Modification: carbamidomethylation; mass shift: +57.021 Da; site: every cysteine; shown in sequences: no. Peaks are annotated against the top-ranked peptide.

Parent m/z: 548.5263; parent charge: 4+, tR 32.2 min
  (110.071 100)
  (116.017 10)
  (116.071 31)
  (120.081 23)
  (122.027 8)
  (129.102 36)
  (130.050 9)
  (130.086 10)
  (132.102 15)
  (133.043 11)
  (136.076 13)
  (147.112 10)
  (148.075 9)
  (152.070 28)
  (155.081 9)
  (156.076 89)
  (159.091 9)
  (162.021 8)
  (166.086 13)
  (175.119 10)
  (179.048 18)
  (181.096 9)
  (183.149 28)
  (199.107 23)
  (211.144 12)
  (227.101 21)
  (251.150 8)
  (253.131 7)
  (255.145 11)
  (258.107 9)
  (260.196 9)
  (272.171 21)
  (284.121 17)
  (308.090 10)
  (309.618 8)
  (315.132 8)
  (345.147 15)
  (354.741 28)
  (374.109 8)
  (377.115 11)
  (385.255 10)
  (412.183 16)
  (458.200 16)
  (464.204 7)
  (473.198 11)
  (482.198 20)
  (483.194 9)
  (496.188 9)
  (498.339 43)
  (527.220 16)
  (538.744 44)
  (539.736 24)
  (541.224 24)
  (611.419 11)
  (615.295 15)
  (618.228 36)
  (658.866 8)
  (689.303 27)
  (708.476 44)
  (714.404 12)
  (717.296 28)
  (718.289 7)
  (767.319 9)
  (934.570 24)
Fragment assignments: y1 at 175.12, y2 at 272.17, y3 at 385.26, y4 at 498.34, y5 at 611.42, y6 at 708.48, y6 2+ at 354.74, y8 at 934.57, b4 at 458.20, b5 at 618.23, b5 2+ at 309.62, b6 at 717.30, y2-NH3 at 255.15, b3-H2O 2+ at 156.08, a6 at 689.30, int. GEQ at 315.13, int. PGEQ at 412.18, int. PGEQE at 541.22, immonium C(cam) at 133.04
Proposed sequence: DRGECVPGEQEPEPILIPR
Certainty: 0.99
Mods: only the fixed ones
Calculated mass: 2190.0739 Da
Backbone bonds with an ion: 10 of 18
Organism: Homo sapiens
Order not shown by the fragments: D1-E4, P7-E11, P12-E13

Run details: organism=Homo sapiens. The sample: material: urine; clinical group: healthy; extract: endogenous peptide fraction (ultrafiltrate); fraction: fraction 7-9; method: LC-MS/MS, Q Exactive. Fragmentation was carried out by HCD.